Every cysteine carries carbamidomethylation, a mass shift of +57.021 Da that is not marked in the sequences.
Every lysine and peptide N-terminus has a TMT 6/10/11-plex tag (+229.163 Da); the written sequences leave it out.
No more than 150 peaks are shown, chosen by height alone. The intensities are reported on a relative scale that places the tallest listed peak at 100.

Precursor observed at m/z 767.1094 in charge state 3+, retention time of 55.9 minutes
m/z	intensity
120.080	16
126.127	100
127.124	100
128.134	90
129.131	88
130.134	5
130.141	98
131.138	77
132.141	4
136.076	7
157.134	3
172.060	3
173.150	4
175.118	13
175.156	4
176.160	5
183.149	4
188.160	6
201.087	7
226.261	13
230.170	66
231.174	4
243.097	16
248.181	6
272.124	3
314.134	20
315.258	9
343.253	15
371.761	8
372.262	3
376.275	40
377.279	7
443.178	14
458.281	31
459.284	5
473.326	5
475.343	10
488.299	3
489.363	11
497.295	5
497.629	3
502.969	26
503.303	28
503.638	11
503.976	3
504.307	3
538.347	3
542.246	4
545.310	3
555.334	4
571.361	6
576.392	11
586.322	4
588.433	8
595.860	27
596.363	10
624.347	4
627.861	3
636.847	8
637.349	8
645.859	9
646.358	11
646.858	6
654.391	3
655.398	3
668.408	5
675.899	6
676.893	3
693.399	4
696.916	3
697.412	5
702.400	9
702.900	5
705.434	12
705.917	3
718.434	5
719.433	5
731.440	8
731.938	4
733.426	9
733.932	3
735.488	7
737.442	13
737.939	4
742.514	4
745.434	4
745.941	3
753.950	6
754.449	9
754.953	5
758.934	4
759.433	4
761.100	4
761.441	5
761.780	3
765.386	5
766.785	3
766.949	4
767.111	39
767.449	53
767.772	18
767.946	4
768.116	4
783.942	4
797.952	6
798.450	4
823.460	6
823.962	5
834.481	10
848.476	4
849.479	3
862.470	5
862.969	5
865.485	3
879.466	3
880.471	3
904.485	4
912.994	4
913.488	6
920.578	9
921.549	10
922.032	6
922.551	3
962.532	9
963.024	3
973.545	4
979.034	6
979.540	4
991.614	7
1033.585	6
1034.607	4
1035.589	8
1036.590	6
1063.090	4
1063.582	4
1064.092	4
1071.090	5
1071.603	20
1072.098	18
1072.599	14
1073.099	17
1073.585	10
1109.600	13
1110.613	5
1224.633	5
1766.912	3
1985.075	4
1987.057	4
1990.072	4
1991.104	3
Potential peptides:
1. LDIFKDFQEETVK - 0.99
Modified residues: only the fixed ones | Elemental formula: C98[13C]12H174N19[15N]3O30 | Theoretical neutral mass: 2298.3080 Da | Species: Homo sapiens | Order not shown by the fragments: none
Annotated peaks:
120.080	immonium F
126.127	reporter
127.124	reporter
128.134	reporter
129.131	reporter
130.134	reporter
130.141	reporter
131.138	reporter
132.141	reporter isotope
230.170	whole tag
231.174	whole tag isotope
315.258	a1
343.253	b1
376.275	y1
377.279	y1 isotope
458.281	b2
459.284	b2 isotope
475.343	y2
538.347	b5^2
571.361	b3
576.392	y3
595.860	b6^2
596.363	b6^2 isotope
705.434	y4
718.434	b4
733.426	b8^2
733.932	b8^2 isotope
761.100	precursor-18^3
761.441	precursor-18^3 isotope
761.780	precursor-18^3 2nd isotope
767.111	precursor^3
767.449	precursor^3 isotope
797.952	b9^2
798.450	b9^2 isotope
834.481	y5
862.470	b10^2
862.969	b10^2 isotope
904.485	b11-17^2
912.994	b11^2
913.488	b11^2 isotope
962.532	y6
979.034	y12^2
979.540	y12^2 isotope
1109.600	y7
1110.613	y7 isotope
1224.633	y8

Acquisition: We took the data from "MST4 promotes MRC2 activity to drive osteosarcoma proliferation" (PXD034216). Sample source (organism): Homo sapiens. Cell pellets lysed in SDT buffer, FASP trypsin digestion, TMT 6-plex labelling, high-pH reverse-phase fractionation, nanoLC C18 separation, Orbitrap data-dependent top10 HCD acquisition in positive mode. Conditions of this sample: strain: SaOS-2; material: osteosarcoma cells; tmt mix: MST4 overexpression and empty vector control, three replicates each. The protein sample was treated with trypsin for digestion. MS2 spectra: HCD, acquired on Orbitrap Fusion.